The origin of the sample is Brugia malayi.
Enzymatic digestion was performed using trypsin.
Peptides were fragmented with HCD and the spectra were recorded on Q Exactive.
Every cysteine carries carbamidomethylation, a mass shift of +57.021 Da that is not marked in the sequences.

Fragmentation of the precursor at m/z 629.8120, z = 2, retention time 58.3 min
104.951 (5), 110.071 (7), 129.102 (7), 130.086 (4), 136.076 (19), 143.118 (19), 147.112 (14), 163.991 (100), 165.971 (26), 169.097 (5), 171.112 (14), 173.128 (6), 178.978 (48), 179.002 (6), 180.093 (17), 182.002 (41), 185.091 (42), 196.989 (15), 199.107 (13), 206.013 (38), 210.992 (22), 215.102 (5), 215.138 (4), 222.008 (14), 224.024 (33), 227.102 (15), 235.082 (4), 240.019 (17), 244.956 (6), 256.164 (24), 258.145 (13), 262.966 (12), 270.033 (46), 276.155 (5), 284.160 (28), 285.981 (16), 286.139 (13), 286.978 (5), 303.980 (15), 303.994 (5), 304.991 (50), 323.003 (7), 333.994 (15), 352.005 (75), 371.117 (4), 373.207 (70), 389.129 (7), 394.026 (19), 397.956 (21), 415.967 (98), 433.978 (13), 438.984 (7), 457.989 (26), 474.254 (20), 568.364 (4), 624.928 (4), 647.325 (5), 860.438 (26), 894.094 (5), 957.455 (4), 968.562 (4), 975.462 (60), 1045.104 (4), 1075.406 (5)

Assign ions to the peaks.
y(3)+ (373.21), y(9)+ (975.46), b(2)+ (185.09), b(3)+ (284.16), y(8)+ (860.44), a(3)+ (256.16), y(4)+ (474.25), y(1)+ (147.11), y(2)-H2O+ (258.15), internal-AVD (286.14), internal-DGTD (389.13), y(1)-H2O+ (129.10), y(2)+ (276.16), y(1)-NH3+ (130.09), y(9)-H2O+ (957.46)

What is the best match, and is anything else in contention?
(ac)-AAVDGTDITPEK [high]

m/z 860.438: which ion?
The signal at m/z 860.438 is annotated y(8)+: the last 8 residues (GTDITPEK), charge 1+.

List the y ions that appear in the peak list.
y1, y2, y3, y4, y8 and y9.

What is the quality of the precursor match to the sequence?
Since the calculated m/z is 629.8117, the error works out to +0.5 ppm.